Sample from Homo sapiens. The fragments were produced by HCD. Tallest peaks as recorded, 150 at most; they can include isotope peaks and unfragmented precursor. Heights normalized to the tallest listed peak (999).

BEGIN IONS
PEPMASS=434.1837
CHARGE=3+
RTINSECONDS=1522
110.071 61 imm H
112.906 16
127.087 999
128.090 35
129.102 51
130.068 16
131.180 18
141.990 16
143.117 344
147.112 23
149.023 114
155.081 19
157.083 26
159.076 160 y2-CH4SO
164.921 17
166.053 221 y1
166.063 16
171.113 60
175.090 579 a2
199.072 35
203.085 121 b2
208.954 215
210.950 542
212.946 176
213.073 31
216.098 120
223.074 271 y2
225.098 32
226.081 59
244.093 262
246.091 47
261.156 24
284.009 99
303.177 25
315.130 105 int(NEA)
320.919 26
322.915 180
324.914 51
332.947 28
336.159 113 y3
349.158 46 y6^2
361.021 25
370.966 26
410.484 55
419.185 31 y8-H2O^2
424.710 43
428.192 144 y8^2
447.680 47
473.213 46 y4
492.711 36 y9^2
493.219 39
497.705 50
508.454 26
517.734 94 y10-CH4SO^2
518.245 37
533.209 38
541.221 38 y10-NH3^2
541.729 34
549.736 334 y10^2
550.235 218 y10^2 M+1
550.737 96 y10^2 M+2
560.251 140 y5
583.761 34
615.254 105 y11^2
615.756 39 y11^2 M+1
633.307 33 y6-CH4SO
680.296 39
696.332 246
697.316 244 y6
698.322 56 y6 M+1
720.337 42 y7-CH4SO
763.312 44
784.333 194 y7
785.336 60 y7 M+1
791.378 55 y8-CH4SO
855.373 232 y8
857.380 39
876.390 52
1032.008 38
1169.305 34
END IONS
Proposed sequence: AMNEASHSHLGM[+15.9949] [0.99]
Modified residues: oxidation on M12; Molecular formula: C51H81N17O19S2; Theoretical neutral mass: 1299.5336 Da; Precursor error: -3.3 ppm; Cleavages seen: 11 of 11